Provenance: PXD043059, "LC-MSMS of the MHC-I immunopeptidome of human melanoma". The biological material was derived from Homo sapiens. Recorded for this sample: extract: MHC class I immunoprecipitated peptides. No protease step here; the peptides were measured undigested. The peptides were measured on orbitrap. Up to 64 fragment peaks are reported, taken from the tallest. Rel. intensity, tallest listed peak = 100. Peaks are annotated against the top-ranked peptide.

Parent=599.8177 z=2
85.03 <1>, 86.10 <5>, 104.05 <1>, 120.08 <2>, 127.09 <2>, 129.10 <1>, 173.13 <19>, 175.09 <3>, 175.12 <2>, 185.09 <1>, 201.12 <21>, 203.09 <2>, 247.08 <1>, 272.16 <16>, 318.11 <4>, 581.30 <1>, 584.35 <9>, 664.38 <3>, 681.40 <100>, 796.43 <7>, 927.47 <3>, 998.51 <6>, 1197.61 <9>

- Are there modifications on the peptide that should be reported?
  No, none to report.

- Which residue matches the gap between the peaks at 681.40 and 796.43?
  Observed 115.03, residue mass 115.03, matched to aspartate (D).

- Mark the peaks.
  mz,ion
175.12,y1
584.35,y5
681.40,y6
796.43,y7
927.47,y8
998.51,y9
201.12,b2
272.16,b3
664.38,y6-NH3
173.13,a2
175.09,int AM-CO
203.09,int AM
247.08,int MD
318.11,int AMD
86.10,L/I immonium
104.05,M immonium

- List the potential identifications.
  1. SLAMDPPVVNR | 99%

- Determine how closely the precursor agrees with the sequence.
  The m/z calculates to 599.8161, so the error is +2.7 ppm.

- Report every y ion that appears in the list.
  y1, y5, y6, y7, y8 and y9.

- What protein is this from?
  Trophinin (TRO, Q12816), residues 55 to 65.

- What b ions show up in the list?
  b2 and b3.